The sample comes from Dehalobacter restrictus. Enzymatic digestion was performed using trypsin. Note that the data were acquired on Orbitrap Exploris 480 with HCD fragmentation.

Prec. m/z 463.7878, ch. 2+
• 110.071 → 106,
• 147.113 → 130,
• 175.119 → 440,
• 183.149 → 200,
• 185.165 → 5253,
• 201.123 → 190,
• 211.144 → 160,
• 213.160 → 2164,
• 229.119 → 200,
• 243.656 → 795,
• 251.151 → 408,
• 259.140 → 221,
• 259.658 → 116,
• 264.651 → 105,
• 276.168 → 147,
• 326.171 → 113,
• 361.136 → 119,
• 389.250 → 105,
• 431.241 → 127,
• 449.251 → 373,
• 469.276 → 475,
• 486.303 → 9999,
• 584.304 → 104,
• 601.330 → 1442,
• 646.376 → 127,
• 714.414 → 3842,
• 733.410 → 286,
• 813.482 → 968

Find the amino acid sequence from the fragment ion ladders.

A precursor at m/z 463.7878 with charge 2+ means a neutral mass of 925.561 Da.

y series, C-terminal residue first, counted from water plus a proton (19.018):
y1 175.119: +156.101 = R
y2 276.168: +101.049 = T
y3 389.250: +113.082 = L/I
y4 486.303: +97.053 = P
y5 601.330: +115.027 = D
y6 714.414: +113.084 = L/I
y7 813.482: +99.068 = V
The whole peptide (MH+) lies 113.09 above the last y ion, matching L/I

Match = IVIDPITR, mass (calc.) = 925.560 Da. Note that the steps do not separate L from I.

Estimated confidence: almost certain, 99%
Fragment matches:
- y1, 175.119
- y2, 276.168
- y3, 389.250
- y4, 486.303
- y4^2, 243.656
- y5, 601.330
- y6, 714.414
- y7, 813.482
- b2, 213.160
- y2-NH3, 259.140
- y4-NH3, 469.276
- y5-NH3, 584.304
- a2, 185.165
- PI-CO internal, 183.149
- ID-CO internal, 201.123
- PI internal, 211.144
- ID internal, 229.119
- IDP internal, 326.171